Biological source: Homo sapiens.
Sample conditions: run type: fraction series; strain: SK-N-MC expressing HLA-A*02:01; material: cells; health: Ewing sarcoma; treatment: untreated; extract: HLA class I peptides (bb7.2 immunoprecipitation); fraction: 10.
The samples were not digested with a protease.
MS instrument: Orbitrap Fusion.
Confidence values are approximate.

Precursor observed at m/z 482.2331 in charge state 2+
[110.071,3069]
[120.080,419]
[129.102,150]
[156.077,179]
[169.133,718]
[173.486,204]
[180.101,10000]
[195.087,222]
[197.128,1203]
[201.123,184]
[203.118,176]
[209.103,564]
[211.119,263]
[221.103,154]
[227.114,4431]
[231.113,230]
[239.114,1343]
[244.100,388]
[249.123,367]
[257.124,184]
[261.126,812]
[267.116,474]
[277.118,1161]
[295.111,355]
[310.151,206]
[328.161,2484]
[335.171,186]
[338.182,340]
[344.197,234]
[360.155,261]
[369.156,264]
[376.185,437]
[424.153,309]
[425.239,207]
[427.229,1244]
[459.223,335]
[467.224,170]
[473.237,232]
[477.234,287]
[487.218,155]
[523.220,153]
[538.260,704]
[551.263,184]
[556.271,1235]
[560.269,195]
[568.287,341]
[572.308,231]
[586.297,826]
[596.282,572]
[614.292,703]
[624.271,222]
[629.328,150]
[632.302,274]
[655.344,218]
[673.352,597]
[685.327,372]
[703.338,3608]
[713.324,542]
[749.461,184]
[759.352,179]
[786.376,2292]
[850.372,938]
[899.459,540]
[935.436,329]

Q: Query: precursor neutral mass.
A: 962.452 Da, the result of (m/z minus 1.00728) times 2.

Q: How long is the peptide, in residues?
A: Number of residues: 8.

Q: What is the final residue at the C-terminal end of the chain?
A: Alanine, symbol A.

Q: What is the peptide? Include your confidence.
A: LM[+15.9949]FEVTHA
Confidence in the match: very strong, 99%

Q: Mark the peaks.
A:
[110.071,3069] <Imm-H>
[120.080,419] <Imm-F>
[129.102,150] <unassigned>
[156.077,179] <unassigned>
[169.133,718] <unassigned>
[173.486,204] <unassigned>
[180.101,10000] <unassigned>
[195.087,222] <unassigned>
[197.128,1203] <b2-CH4SO>
[201.123,184] <unassigned>
[203.118,176] <unassigned>
[209.103,564] <y2-H2O>
[211.119,263] <unassigned>
[221.103,154] <unassigned>
[227.114,4431] <y2>
[231.113,230] <unassigned>
[239.114,1343] <unassigned>
[244.100,388] <unassigned>
[249.123,367] <unassigned>
[257.124,184] <unassigned>
[261.126,812] <b2>
[267.116,474] <unassigned>
[277.118,1161] <unassigned>
[295.111,355] <unassigned>
[310.151,206] <y3-H2O>
[328.161,2484] <y3>
[335.171,186] <unassigned>
[338.182,340] <int(VTH)>
[344.197,234] <b3-CH4SO>
[360.155,261] <unassigned>
[369.156,264] <unassigned>
[376.185,437] <int(FEV)>
[424.153,309] <int(M[+15.9949]FE)>
[425.239,207] <unassigned>
[427.229,1244] <y4>
[459.223,335] <unassigned>
[467.224,170] <int(EVTH)>
[473.237,232] <b4-CH4SO>
[477.234,287] <int(FEVT)>
[487.218,155] <unassigned>
[523.220,153] <int(M[+15.9949]FEV)>
[538.260,704] <y5-H2O>
[551.263,184] <unassigned>
[556.271,1235] <y5>
[560.269,195] <unassigned>
[568.287,341] <unassigned>
[572.308,231] <b5-CH4SO>
[586.297,826] <unassigned>
[596.282,572] <unassigned>
[614.292,703] <unassigned>
[624.271,222] <unassigned>
[629.328,150] <unassigned>
[632.302,274] <unassigned>
[655.344,218] <unassigned>
[673.352,597] <b6-CH4SO>
[685.327,372] <y6-H2O>
[703.338,3608] <y6>
[713.324,542] <unassigned>
[749.461,184] <unassigned>
[759.352,179] <unassigned>
[786.376,2292] <y7-CH4SO>
[850.372,938] <y7>
[899.459,540] <unassigned>
[935.436,329] <unassigned>

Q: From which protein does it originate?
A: A disintegrin and metalloproteinase with thrombospondin motifs 10 (ADAMTS10, Q9H324), residues 18 to 25.

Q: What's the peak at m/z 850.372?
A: The ion at m/z 850.372 is y7, corresponding to the last 7 residues (MFEVTHA), charge 1+.